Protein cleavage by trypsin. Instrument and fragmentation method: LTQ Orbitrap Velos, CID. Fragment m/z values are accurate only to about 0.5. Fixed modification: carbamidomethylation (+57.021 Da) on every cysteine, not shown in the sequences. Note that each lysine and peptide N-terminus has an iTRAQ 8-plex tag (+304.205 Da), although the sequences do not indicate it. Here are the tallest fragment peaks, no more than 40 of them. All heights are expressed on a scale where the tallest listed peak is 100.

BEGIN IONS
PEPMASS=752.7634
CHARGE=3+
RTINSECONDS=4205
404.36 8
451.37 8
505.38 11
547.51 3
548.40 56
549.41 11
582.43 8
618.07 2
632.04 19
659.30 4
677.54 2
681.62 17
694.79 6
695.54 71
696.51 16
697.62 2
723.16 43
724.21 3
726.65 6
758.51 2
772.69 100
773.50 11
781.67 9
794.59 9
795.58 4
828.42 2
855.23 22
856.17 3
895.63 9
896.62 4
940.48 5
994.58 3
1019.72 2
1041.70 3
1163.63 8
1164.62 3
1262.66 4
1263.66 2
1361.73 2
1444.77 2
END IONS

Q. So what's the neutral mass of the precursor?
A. 2255.268 Da [(m/z − 1.00728) × 3].

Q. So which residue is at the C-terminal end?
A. It is lysine (K).

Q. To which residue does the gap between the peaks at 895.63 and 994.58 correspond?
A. The gap comes to 98.95. The residue that fits is valine (V), residue mass 99.07.

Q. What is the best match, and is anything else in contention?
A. VTPPEGYDVVTVFPK
Chance of being right: 0.99
Alternatives: -

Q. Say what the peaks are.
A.
  404.36 b1
  451.37 y1
  505.38 b2
  547.51 y7^2+
  548.40 y2
  549.41 y2 isotope
  582.43 b8^2+
  632.04 b9^2+
  681.62 b10^2+
  695.54 y3
  696.51 y3 isotope
  723.16 b11-H2O^2+
  772.69 b12-H2O^2+
  781.67 b12^2+
  794.59 y4
  795.58 y4 isotope
  855.23 b13^2+
  895.63 y5
  896.62 y5 isotope
  994.58 y6
  1163.63 b8
  1164.62 b8 isotope
  1262.66 b9
  1263.66 b9 isotope
  1361.73 b10
  1444.77 b11-H2O

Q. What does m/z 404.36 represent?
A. The identity of the m/z 404.36 peak is b1: the first residue (V), charge 1+.

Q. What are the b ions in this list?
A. b1, b2, b8, b9, b10, b12 and b13.

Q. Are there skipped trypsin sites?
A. No.